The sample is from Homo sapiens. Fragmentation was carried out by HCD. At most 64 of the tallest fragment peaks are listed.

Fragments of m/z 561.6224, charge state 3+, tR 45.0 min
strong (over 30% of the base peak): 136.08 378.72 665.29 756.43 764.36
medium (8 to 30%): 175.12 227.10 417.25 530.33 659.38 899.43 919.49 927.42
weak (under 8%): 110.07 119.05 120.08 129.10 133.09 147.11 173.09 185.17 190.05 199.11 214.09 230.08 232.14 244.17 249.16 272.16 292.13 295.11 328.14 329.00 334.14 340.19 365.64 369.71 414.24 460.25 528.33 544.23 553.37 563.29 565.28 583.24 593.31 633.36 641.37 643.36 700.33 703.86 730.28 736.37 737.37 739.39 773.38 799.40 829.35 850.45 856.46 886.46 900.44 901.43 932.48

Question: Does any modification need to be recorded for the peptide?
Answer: Modifications to report: none.

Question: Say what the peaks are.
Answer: 175.12 is y(1), 417.25 is y(3), 530.33 is y(4), 659.38 is y(5), 756.43 is y(6), 378.72 is y(6)++, 919.49 is y(7), 460.25 is y(7)++, 665.29 is b(5), 764.36 is b(6), 927.42 is b(7), 641.37 is y(5)-H2O, 739.39 is y(6)-NH3, 369.71 is y(6)-H2O++, 899.43 is a(7), 199.11 is int PE-CO, 227.10 is int PE, 340.19 is int PEI, 136.08 is immonium Y

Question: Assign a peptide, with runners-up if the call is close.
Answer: REYTDVYPEIIER 0.99

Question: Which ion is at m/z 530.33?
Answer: The ion observed at m/z 530.33 is y(4). It represents the last 4 residues (IIER), charge 1+.

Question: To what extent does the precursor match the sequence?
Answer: The expected m/z is 561.6177, making the error +8.4 ppm.

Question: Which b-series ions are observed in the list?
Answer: b5, b6 and b7.